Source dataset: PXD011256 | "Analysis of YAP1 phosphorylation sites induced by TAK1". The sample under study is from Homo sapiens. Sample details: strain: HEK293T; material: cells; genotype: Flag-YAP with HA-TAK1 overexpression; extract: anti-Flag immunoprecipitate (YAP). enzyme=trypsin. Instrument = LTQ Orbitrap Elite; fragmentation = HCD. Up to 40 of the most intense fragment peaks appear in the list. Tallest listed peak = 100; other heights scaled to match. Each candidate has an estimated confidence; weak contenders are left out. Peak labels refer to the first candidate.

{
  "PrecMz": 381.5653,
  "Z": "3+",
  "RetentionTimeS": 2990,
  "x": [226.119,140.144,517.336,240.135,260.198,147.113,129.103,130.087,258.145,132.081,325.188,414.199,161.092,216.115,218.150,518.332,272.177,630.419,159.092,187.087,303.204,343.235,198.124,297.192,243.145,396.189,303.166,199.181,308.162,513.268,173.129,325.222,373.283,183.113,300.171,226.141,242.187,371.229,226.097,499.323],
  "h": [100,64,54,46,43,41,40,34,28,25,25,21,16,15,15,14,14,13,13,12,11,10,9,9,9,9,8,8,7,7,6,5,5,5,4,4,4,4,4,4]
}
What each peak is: 147.113 y1 +K, 260.198 y2 +L, 373.283 y3 +I, 517.336 y5 +GS, 630.419 y6 +L, 414.199 b4, 513.268 b5 +V, 129.103 y1-H2O, 130.087 y1-NH3, 242.187 y2-H2O, 499.323 y5-H2O, 396.189 b4-H2O, 161.092 a2, 258.145 a3, 325.188 int. PQV, 371.229 int. LGSI
Suggested sequence: TSPQVLGSILK (99%)
Molecular formula: C51H91N13O16
Calculated mass: 1141.6707 Da
Error: +3.0 ppm
Intensity explained: 45%
Bond coverage: 6 of 10
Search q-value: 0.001
From protein: FMR1-interacting protein NUFIP2 (NUFIP2, Q7Z417)
Taxon: Homo sapiens
Order taken from the database: T1-Q4, G7-S8